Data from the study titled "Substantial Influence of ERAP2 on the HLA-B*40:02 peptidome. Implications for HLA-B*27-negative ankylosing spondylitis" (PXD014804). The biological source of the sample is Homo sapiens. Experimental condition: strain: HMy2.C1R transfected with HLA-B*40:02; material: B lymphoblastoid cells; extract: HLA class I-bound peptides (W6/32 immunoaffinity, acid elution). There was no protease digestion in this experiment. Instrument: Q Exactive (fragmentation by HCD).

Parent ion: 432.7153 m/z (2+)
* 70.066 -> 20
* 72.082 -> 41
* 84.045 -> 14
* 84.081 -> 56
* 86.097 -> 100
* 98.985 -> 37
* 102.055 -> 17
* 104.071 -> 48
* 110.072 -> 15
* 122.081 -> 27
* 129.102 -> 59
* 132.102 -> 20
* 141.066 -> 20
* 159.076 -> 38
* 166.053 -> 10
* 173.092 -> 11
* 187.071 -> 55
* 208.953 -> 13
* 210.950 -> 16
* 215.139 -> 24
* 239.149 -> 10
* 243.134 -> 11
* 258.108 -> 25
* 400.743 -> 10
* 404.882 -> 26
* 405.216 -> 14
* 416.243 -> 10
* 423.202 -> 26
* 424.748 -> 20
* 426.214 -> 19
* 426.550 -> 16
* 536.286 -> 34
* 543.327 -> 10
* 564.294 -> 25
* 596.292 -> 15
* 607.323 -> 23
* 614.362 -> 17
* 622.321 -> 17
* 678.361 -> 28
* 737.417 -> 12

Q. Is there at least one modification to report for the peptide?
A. Yes, oxidation on M8.

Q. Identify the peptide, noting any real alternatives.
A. GEAALTRM[Oxidation]
Certainty: almost certain, 99%

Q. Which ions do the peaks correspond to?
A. 166.053 = y1 | 423.202 = y3 | 536.286 = y4 | 607.323 = y5 | 678.361 = y6 | 187.071 = b2 | 258.108 = b3 | 543.327 = y5-CH4SO | 614.362 = y6-CH4SO | 159.076 = a2 | 84.045 = immonium E-H2O | 86.097 = immonium L/I | 102.055 = immonium E

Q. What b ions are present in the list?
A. b2 and b3.

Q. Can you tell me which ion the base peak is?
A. m/z 86.097 is labelled immonium L/I, which refers to the immonium ion of leucine or isoleucine.

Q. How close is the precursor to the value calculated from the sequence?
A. -1.2 ppm, based on a calculated m/z of 432.7158.

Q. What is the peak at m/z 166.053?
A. At m/z 166.053: y1, corresponding to the last residue (M), charge 1+.